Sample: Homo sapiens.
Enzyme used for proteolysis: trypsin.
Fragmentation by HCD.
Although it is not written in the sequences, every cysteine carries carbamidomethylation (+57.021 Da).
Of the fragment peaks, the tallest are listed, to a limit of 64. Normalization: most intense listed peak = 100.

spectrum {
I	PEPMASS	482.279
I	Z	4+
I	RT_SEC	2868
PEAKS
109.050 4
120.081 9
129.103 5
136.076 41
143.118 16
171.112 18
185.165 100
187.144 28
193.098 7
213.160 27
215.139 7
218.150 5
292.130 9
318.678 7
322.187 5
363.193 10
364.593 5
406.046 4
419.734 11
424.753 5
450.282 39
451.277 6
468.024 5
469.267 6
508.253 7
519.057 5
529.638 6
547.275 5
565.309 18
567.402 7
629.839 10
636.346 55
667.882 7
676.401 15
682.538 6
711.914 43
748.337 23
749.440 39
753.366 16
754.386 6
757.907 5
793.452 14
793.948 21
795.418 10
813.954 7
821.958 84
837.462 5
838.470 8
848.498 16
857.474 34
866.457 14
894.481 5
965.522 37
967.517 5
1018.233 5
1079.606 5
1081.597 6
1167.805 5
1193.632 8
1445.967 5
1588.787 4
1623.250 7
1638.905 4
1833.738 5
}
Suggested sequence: IVAGYASRFIVIADFRK
Reliability: almost certain, 99%
Competing matches: n/a
Modifications: none; Chemical formula: C91H144N24O22; Species: Homo sapiens; Precursor neutral mass: 1925.087 Da
Labelled peaks: {"y3": 450.282, "y4": 565.309, "y5": 636.346, "y5(2+)": 318.678, "y7": 848.498, "y7(2+)": 424.753, "y11(2+)": 676.401, "y12(2+)": 711.914, "y13(2+)": 793.452, "y14(2+)": 821.958, "y15(2+)": 857.474, "b2": 213.160, "b9": 965.522, "y1-18": 129.103, "y11-17(2+)": 667.882, "a2": 185.165, "VA-28 internal": 143.118, "VA internal": 171.112, "AGY internal": 292.130, "Imm-F": 120.081, "Imm-Y": 136.076, "y13(2+) M+1": 793.948}